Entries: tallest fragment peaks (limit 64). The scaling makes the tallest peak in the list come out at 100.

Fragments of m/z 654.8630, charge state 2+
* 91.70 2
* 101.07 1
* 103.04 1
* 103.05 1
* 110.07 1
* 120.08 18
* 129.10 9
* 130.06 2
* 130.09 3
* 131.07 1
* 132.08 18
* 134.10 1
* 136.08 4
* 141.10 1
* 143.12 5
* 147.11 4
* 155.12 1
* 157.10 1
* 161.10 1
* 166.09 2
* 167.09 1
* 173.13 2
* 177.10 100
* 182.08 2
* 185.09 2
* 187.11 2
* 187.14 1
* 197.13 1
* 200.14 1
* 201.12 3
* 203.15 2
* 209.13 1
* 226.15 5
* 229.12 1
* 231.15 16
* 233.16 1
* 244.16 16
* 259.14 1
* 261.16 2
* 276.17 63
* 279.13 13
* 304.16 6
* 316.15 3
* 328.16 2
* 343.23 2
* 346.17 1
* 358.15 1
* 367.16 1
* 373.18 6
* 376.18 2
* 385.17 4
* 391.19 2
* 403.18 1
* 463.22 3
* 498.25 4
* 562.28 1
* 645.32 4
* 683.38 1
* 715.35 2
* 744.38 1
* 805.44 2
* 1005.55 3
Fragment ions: 120.08 is immonium F, 129.10 is y_1-H2O, 130.09 is y_1-NH3, 147.11 is y_1, 173.13 is int(SI-CO), 177.10 is a_1, 187.11 is int(VS), 197.13 is int(VP), 201.12 is int(SI), 226.15 is y_2-H2O, 229.12 is int(DL), 233.16 is int(LF-CO), 244.16 is y_2, 261.16 is int(LF), 276.17 is a_2, 304.16 is b_2, 316.15 is int(ISD), 343.23 is y_3, 373.18 is b_3-H2O, 376.18 is int(DLF), 391.19 is b_3, 403.18 is int(SISD), 463.22 is int(SDLF), 805.44 is y_7, 1005.55 is y_9
Interpretation: [+57.0215]-FVSISDLFVPK [75%]; none of these [25%]
Precursor neutral mass: 1307.711 Da

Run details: Proteolysis was carried out with trypsin. Ion dissociation was performed by HCD.